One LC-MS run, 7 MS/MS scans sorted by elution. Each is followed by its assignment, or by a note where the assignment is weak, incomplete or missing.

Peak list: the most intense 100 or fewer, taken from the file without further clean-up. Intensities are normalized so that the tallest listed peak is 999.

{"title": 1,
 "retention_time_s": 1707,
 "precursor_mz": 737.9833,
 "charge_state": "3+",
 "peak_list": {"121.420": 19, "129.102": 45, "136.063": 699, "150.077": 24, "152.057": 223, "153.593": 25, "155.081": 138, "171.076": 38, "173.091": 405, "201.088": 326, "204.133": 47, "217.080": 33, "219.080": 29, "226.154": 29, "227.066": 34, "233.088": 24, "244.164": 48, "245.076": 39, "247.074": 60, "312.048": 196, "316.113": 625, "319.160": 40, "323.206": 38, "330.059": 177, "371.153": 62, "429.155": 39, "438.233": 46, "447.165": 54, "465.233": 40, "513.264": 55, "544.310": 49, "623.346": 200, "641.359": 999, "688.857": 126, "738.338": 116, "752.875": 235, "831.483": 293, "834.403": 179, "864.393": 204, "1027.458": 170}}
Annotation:
ion	m/z
y1-H2O	129.102
a2	173.091
b2	201.088
y2	204.133
ED-CO internal	217.080
DM-CO internal	219.080
PK internal	226.154
ED-H2O internal	227.066
ED internal	245.076
DM internal	247.074
b3	316.113
y3	319.160
PPK internal	323.206
PPKD internal	438.233
AT(+79.97)PP internal	447.165
y5	544.310
y6-H2O	623.346
y6	641.359
y15-H3PO4 2+	752.875
y16-H3PO4 2+	834.403
Candidates, best first:
* AEDMYSAQSHQAAT(+79.97)PPKDGK - likely
* AEDMYS(+79.97)AQSHQAATPPKDGK - unlikely
* AEDMYSAQS(+79.97)HQAATPPKDGK - unlikely

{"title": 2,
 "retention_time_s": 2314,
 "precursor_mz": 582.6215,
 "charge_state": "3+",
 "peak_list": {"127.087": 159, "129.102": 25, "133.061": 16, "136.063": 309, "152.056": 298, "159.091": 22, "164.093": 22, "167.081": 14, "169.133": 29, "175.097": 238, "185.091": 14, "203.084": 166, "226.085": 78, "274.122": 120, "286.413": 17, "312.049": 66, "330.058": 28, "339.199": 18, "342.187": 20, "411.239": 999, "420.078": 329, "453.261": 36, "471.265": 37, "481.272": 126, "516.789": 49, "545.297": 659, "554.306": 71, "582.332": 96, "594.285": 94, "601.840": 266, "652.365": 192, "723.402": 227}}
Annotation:
ion	m/z
b2	203.084
b3	274.122
y7 2+	411.239
y4	471.265
y9-H3PO4 2+	481.272
y10-H3PO4 2+	516.789
y11-H3PO4 2+	545.297
y11 2+	594.285
y12-H3PO4 2+	601.840
y13-H3PO4 2+	652.365
y15-H3PO4 2+	723.402
Candidates, best first:
* AMAATLGAGT(+79.97)PPRPQAR - confident
Chemical formula: C70H121N24O24PS
Error: -1.0 ppm

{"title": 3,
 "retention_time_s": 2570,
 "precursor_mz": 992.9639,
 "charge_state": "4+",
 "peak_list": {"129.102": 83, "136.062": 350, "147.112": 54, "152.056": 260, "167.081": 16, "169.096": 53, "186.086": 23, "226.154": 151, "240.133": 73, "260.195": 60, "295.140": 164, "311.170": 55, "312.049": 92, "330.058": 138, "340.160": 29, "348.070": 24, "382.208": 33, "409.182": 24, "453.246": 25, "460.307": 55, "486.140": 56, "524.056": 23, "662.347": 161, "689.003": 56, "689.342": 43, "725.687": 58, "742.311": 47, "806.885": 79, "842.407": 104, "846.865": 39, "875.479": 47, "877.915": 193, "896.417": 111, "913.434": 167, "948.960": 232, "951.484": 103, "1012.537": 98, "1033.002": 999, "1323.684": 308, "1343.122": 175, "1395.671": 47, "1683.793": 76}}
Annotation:
ion	m/z
y1-H2O	129.102
y1	147.112
PA internal	169.096
GQ internal	186.086
PK internal	226.154
PAA internal	240.133
y2	260.195
PAAA internal	311.170
PQN internal	340.160
PAAAA internal	382.208
PAAAAA internal	453.246
y4	460.307
y12 2+	662.347
y20 3+	689.003
y20 3+ isotope	689.342
y14 2+	806.885
y15 2+	842.407
y8	875.479
y16 2+	877.915
y17 2+	913.434
y18 2+	948.960
y9	1012.537
y20 2+	1033.002
y12	1323.684
y27 2+	1395.671
y15	1683.793
Candidates, best first:
* GSS(+79.97)PQNTTTPKPSVEGQQPAAAAAC(+57.02)EPVDHAQSESILK - unlikely
* GSSPQNTTT(+79.97)PKPSVEGQQPAAAAAC(+57.02)EPVDHAQSESILK - unlikely
* GS(+79.97)SPQNTTTPKPSVEGQQPAAAAAC(+57.02)EPVDHAQSESILK - unlikely
* GSSPQNT(+79.97)TTPKPSVEGQQPAAAAAC(+57.02)EPVDHAQSESILK - unlikely

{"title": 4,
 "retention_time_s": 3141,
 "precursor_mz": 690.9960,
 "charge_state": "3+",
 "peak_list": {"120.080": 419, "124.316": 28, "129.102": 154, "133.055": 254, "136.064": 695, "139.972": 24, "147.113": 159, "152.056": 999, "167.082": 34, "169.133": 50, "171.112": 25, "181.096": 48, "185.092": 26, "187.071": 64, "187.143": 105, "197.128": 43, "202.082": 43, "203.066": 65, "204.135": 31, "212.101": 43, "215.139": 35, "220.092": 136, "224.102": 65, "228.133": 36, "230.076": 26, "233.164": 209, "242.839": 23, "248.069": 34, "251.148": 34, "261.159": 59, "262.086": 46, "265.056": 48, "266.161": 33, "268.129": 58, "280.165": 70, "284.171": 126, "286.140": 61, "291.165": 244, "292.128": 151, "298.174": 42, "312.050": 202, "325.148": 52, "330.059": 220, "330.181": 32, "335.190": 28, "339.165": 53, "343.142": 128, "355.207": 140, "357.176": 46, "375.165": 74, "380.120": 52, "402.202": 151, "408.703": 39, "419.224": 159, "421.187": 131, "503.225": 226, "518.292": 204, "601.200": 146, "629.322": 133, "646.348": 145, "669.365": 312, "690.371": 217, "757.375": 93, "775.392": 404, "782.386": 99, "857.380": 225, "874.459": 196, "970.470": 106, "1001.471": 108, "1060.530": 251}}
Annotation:
ion	m/z
y1-H2O	129.102
y1	147.113
y2	204.135
GEV-H2O internal	268.129
PVT-H2O internal	280.165
GEV internal	286.140
y3	291.165
b2	292.128
PVT internal	298.174
VEQ-H2O internal	339.165
VEQ internal	357.176
b3-H3PO4	375.165
y4-NH3	402.202
y4	419.224
b4-H3PO4	503.225
y5	518.292
b4	601.200
y6-NH3	629.322
y6	646.348
y7-H2O	757.375
y7	775.392
y8	874.459
y10	1060.530
Candidates, best first:
* YQT(+79.97)QPVTLGEVEQVQSGK - probable
* YQTQPVT(+79.97)LGEVEQVQSGK - unlikely
Chemical formula: C86H140N23O34P
Error: -0.4 ppm

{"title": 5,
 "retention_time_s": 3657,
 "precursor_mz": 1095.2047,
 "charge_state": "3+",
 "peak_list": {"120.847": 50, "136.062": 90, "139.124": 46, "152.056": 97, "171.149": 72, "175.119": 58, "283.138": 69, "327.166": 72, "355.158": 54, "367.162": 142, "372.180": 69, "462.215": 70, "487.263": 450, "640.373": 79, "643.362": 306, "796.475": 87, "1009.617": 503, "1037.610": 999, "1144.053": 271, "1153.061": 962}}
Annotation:
ion	m/z
y1	175.119
PPGD internal	367.162
y5	487.263
b6	640.373
b8	796.475
a10	1009.617
b10	1037.610
Candidates, best first:
* RVVLGDGVQLPPGDYSTTPGGTLFSTT(+79.97)PGGTR - unlikely
* RVVLGDGVQLPPGDYSTTPGGTLFS(+79.97)TTPGGTR - unlikely
* RVVLGDGVQLPPGDYSTTPGGTLFST(+79.97)TPGGTR - unlikely

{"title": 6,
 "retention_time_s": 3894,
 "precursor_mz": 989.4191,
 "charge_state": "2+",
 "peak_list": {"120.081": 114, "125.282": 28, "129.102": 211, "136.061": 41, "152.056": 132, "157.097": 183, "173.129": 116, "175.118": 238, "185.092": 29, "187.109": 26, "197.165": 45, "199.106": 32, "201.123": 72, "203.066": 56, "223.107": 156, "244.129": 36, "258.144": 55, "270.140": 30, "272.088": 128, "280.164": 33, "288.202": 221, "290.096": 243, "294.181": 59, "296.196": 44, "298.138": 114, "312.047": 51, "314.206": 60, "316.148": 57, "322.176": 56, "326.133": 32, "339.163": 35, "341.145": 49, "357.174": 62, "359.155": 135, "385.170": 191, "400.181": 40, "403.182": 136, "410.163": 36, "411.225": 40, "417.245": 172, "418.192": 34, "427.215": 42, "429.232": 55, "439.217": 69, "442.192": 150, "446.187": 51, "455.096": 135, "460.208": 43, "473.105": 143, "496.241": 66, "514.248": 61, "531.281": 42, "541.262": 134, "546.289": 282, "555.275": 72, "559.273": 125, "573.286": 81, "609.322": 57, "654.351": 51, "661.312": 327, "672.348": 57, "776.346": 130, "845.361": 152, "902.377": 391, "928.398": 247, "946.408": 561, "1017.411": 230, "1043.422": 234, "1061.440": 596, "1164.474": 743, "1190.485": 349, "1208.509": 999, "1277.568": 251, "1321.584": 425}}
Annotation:
ion	m/z
Imm-F	120.081
a2	129.102
b2	157.097
SL-CO internal	173.129
y1	175.118
VS internal	187.109
SL internal	201.123
SD internal	203.066
b3	244.129
SDS-H2O internal	272.088
y2	288.202
SDS internal	290.096
SLL-H2O internal	296.196
DSL-H2O internal	298.138
SLL internal	314.206
DSL internal	316.148
b4-H2O	341.145
b4	359.155
SDSL internal	403.182
y3	417.245
a5	418.192
DSLL internal	429.232
b5	446.187
b6-H2O	541.262
y4	546.289
b6	559.273
b7-H2O	654.351
y5	661.312
b7	672.348
y6	776.346
y7-H3PO4	845.361
y15-H2O 2+	902.377
y8-H3PO4	946.408
y9-H3PO4	1061.440
y10-H3PO4	1208.509
y11-H3PO4	1321.584
Candidates, best first:
* GVSDSLLFDTS(+79.97)DDEELR - probable
Chemical formula: C79H125N20O37P
Error: -0.8 ppm

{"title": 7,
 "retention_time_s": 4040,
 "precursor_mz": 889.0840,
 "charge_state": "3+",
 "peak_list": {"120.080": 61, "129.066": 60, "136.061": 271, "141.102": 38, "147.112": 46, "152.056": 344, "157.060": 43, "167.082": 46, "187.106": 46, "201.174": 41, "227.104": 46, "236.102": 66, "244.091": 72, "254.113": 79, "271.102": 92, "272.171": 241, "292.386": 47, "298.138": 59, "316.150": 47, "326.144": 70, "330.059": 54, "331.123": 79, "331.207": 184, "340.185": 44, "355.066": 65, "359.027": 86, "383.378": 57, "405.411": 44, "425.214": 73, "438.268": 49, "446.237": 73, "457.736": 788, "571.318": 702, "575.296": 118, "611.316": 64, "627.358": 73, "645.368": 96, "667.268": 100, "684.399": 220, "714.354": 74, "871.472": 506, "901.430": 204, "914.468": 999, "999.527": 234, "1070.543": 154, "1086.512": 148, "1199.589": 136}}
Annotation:
ion	m/z
b2-H3PO4	157.060
PE internal	227.104
b3-H3PO4	244.091
b4-H3PO4	331.123
y3	331.207
PEL internal	340.185
y4	446.237
y9 2+	457.736
y6-H2O	627.358
y6	645.368
y14 2+	714.354
y9	914.468
y20 2+	1070.543
y11	1086.512
y12	1199.589
Candidates, best first:
* SS(+79.97)SSPELQTLQDILGDPGDKADVGR - unlikely
* S(+79.97)SSSPELQTLQDILGDPGDKADVGR - unlikely
* SSSS(+79.97)PELQTLQDILGDPGDKADVGR - unlikely
* SSS(+79.97)SPELQTLQDILGDPGDKADVGR - unlikely

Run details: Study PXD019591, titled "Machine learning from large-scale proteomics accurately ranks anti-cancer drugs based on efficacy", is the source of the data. Source organism: Homo sapiens. Proteomic and phosphoproteomic profiling of a panel of AML, esophageal and hepatocellular carcinoma cell lines, each grown in three independent cultures, to train a machine learning model that ranks anti-cancer drugs by efficacy. Runs are basal profiles without drug treatment. Urea lysis, trypsin digestion, Oasis HLB desalting, TiO2 phosphopeptide enrichment; LC-MS/MS on Dionex UltiMate 3000 with Q Exactive Plus, 60 min gradient, data-dependent HCD acquisition. The protease here was trypsin. The mass spectrometer was Q Exactive Plus.